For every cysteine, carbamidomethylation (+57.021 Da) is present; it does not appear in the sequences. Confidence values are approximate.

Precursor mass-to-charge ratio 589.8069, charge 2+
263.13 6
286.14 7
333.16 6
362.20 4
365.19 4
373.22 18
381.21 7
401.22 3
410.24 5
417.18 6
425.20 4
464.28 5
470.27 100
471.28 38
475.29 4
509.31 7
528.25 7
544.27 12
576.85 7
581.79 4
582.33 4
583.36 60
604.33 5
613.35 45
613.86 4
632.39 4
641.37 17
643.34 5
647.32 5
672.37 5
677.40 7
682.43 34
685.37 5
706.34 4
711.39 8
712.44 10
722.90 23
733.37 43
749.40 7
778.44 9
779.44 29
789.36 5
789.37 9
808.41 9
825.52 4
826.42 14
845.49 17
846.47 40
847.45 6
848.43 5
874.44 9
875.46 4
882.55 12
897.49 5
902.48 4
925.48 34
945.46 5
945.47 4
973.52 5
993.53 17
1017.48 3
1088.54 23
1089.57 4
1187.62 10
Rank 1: ANFLEELQSK [0.99]
Mods: none; Calculated monoisotopic mass: 1177.5979 Da; Bonds covered: 7 of 9; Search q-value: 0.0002; Protein match: N(4)-bis(Aminopropyl)spermidine synthase (NEF87_000160, A0ABY6HK21); Location: 2-11; Organism: Candidatus Lokiarchaeum; Precursor neutral mass: 1177.599 Da
Peak annotations:
263.13 6 ?
286.14 7 ?
333.16 6 b3
362.20 4 y3
365.19 4 ?
373.22 18 ?
381.21 7 ?
401.22 3 ?
410.24 5 ?
417.18 6 ?
425.20 4 ?
464.28 5 ?
470.27 100 ?
471.28 38 ?
475.29 4 y4
509.31 7 ?
528.25 7 ?
544.27 12 ?
576.85 7 ?
581.79 4 ?
582.33 4 ?
583.36 60 ?
604.33 5 y5
613.35 45 ?
613.86 4 ?
632.39 4 ?
641.37 17 ?
643.34 5 ?
647.32 5 ?
672.37 5 ?
677.40 7 ?
682.43 34 ?
685.37 5 ?
706.34 4 ?
711.39 8 ?
712.44 10 ?
722.90 23 ?
733.37 43 y6
749.40 7 ?
778.44 9 ?
779.44 29 ?
789.36 5 ?
789.37 9 ?
808.41 9 ?
825.52 4 ?
826.42 14 ?
845.49 17 ?
846.47 40 y7
847.45 6 ?
848.43 5 ?
874.44 9 ?
875.46 4 ?
882.55 12 ?
897.49 5 ?
902.48 4 ?
925.48 34 ?
945.46 5 ?
945.47 4 b8
973.52 5 ?
993.53 17 y8
1017.48 3 ?
1088.54 23 ?
1089.57 4 y9-H2O
1187.62 10 ?
Apparently also in the isolation window: VHQYFNVGLIQPGAVK, charge 3, m/z 590.66; its peaks: 365.19 b3; 528.25 b4; 712.44 y7; 789.37 b6; 825.52 y8; 882.55 y9; 945.46 b8

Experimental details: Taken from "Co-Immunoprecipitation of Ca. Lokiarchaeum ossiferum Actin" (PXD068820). In terms of species, the sample is from Candidatus Lokiarchaeum ossiferum. Sample conditions: material: formaldehyde-crosslinked cell lysate; treatment: IgG beads (control); extract: immunoprecipitation, on-bead digest. The sample was digested using trypsin. Acquisition instrument: timsTOF HT.